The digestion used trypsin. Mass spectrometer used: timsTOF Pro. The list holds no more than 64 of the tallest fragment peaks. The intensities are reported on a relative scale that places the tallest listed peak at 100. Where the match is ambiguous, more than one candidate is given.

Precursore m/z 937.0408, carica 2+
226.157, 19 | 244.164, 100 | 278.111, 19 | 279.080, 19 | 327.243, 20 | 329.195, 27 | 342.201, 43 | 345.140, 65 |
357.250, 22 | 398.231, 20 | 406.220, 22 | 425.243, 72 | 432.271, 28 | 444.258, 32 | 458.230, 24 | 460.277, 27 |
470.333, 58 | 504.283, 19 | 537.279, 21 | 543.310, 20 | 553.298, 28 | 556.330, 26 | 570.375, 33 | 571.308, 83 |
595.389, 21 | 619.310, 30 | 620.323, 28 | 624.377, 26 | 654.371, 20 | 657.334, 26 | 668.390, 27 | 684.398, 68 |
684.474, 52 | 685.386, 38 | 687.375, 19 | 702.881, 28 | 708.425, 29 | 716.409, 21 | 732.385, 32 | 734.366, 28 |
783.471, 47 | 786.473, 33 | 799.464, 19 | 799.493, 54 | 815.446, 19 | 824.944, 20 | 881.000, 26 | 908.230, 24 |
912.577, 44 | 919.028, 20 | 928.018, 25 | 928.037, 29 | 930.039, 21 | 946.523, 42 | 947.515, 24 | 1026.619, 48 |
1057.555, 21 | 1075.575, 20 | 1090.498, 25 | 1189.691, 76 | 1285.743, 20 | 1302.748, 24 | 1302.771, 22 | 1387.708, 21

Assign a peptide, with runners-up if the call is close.
1) LLDTQLYNLDLTLIPK	very high, 99%

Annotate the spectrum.
226.157 [y2-H2O], 244.164 [y2], 278.111 [int(YN)], 342.201 [b3], 345.140 [int(DTQ)], 357.250 [y3], 425.243 [b4-H2O], 470.333 [y4], 504.283 [int(LYNL)], 543.310 [a5], 553.298 [b5-H2O], 571.308 [b5], 684.398 [b6], 684.474 [y6], 799.493 [y7], 815.446 [y14-NH3++], 912.577 [y8], 928.037 [precursor-H2O++], 1026.619 [y9], 1057.555 [b9-NH3], 1189.691 [y10], 1285.743 [y11-NH3], 1302.771 [y11]

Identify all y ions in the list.
y2, y3, y4, y6, y7, y8, y9, y10 and y11.